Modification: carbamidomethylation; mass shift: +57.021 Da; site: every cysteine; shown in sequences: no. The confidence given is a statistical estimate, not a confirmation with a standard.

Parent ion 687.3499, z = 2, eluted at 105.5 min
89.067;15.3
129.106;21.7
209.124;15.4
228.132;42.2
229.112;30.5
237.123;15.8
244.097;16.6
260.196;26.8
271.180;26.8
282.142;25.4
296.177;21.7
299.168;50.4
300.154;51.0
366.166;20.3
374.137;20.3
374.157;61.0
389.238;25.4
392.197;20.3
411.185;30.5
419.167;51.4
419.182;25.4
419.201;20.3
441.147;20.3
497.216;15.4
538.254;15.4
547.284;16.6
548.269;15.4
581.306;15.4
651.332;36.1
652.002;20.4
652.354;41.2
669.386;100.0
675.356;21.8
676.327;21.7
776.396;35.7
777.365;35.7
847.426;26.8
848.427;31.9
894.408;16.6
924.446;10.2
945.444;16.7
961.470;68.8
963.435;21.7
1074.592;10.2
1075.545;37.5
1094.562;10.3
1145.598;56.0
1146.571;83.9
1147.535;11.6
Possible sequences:
1) VQALN[Deamidated]ATQQNSAK - long shot, 30%
2) VQ[Deamidated]ALNATQQNSAK - long shot, 15%
These differ only in where the modification sits.
Peak annotations for the leading candidate:
89.067;15.3 unassigned
129.106;21.7 unassigned
209.124;15.4 unassigned
228.132;42.2 b2
229.112;30.5 unassigned
237.123;15.8 unassigned
244.097;16.6 unassigned
260.196;26.8 unassigned
271.180;26.8 a3
282.142;25.4 b3-NH3
296.177;21.7 unassigned
299.168;50.4 b3
300.154;51.0 int. ALN[Deamidated]
366.166;20.3 unassigned
374.137;20.3 unassigned
374.157;61.0 unassigned
389.238;25.4 unassigned
392.197;20.3 unassigned
411.185;30.5 unassigned
419.167;51.4 unassigned
419.182;25.4 unassigned
419.201;20.3 unassigned
441.147;20.3 unassigned
497.216;15.4 unassigned
538.254;15.4 unassigned
547.284;16.6 y5
548.269;15.4 unassigned
581.306;15.4 unassigned
651.332;36.1 unassigned
652.002;20.4 unassigned
652.354;41.2 unassigned
669.386;100.0 unassigned
675.356;21.8 y6
676.327;21.7 unassigned
776.396;35.7 y7
777.365;35.7 unassigned
847.426;26.8 y8
848.427;31.9 unassigned
894.408;16.6 unassigned
924.446;10.2 unassigned
945.444;16.7 y9-NH3
961.470;68.8 unassigned
963.435;21.7 unassigned
1074.592;10.2 unassigned
1075.545;37.5 y10
1094.562;10.3 unassigned
1145.598;56.0 unassigned
1146.571;83.9 y11
1147.535;11.6 unassigned

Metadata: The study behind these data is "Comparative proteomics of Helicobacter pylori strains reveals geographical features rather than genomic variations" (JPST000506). Recorded for this sample: organism: Helicobacter pylori. Digested with trypsin.